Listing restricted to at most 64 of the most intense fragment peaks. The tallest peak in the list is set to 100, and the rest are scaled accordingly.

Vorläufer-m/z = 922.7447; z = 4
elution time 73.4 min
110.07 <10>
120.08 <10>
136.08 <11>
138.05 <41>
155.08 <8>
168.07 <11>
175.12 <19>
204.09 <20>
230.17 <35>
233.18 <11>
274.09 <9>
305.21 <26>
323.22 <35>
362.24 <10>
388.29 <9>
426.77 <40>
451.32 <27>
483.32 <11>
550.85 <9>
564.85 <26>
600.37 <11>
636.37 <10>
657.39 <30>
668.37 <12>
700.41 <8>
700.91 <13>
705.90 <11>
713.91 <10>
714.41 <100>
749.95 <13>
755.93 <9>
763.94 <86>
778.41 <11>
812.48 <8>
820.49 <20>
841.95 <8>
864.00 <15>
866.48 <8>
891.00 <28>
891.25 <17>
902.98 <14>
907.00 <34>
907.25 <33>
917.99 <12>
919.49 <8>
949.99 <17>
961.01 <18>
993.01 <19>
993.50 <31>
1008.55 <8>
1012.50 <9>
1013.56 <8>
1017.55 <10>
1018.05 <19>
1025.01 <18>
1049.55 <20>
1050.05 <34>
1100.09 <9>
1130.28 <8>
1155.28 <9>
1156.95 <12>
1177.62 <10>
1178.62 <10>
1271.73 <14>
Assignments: b7++ at 714.41 | b8++ at 763.94 | b2++ at 426.77 | y16-CH4SO++ iso1 at 993.50 | b6++ at 657.39 | y1 at 451.32 | b4++ at 564.85 | whole tag at 305.21 | b9++ at 820.49 | y16-CH4SO++ at 993.01 | y16++ at 1025.01 | b10++ at 864.00 | y9-CH4SO at 1271.73 | y9++ at 668.37 | imm(Y) at 136.08 | b5++ at 600.37 | b3++ at 483.32 | b7-NH3++ at 705.90 | y9-CH4SO++ at 636.37 | b14-NH3++ at 1013.56
Proposed peptide: [TMTpro]-K[TMTpro]DLYANNVLSGGTTM[Oxidation]YPGIADRM[Oxidation]QK[TMTpro] (90%)
Mods: a TMTpro tag on the N-terminus, a TMTpro tag on K1, oxidation on M15, oxidation on M23 and a TMTpro tag on K25 | Mass error: -2.3 ppm | Bonds covered: 11 of 24 | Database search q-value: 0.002 | Order not shown by the fragments: K1-D2, G11-Y16, P17-Q24

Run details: Source species: Homo sapiens. Enzyme: trypsin. Instrument and fragmentation method: Orbitrap Exploris 480, HCD.